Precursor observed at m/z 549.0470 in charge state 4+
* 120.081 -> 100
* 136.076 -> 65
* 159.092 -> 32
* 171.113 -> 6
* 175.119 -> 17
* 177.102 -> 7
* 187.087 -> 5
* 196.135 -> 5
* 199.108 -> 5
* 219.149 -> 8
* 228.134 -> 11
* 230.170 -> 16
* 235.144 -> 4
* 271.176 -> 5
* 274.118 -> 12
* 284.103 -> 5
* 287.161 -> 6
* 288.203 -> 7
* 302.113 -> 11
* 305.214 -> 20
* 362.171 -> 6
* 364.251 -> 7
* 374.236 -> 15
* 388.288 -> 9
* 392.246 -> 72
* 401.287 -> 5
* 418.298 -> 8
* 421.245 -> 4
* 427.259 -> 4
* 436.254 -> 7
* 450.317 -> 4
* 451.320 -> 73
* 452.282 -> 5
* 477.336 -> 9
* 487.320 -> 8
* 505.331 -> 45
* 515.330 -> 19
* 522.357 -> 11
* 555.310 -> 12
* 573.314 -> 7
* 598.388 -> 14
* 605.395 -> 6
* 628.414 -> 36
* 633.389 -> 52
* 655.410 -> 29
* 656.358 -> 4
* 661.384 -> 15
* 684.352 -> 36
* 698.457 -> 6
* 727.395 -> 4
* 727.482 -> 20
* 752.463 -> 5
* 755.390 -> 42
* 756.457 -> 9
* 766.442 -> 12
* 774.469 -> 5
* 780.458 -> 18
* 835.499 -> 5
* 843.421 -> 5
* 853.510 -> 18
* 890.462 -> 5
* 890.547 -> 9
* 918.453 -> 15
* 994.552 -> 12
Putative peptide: [TMTpro]-SIQFVDWC[Carbamidomethyl]PTGFK[TMTpro]
Reliability: 0.99
Elemental formula: C90[13C]14H155N19[15N]4O26S
Precursor mass error: +0.2 ppm
Residues the ladder does not order: V5-D6, W7-C8
Fragment matches: imm F = 120.08, imm W = 159.09, internal PT-CO = 171.11, internal PT = 199.11, internal DW-CO = 274.12, internal DW = 302.11, cleaved tag = 305.21, internal FVD = 362.17, a1 = 364.25, b1 = 392.25, y5^2 = 427.26, y1 = 451.32, a2 = 477.34, b2-H2O = 487.32, b2 = 505.33, y2 = 598.39, a3 = 605.40, b3 = 633.39, y3 = 655.41, a4 = 752.46, y4 = 756.46, b4 = 780.46, y5-H2O = 835.50, y5 = 853.51, b6 = 994.55

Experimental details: The specimen is from Mus musculus. E15.5 ventricular samples prepared and TMTpro 16-plex labelled with the EasyPep mini MS sample prep kit; LC-MS/MS on a Q Exactive HF; Proteome Discoverer 2.2 search against UniProt at 5% FDR. Conditions of this sample: strain: C57BL/6J; material: embryonic heart ventricle; time: embryonic day 15.5; multiplexed genotypes: wild type and homozygous Actn2 p.Met228Thr (6 each). The digestion used trypsin. The spectra were recorded on Q Exactive HF.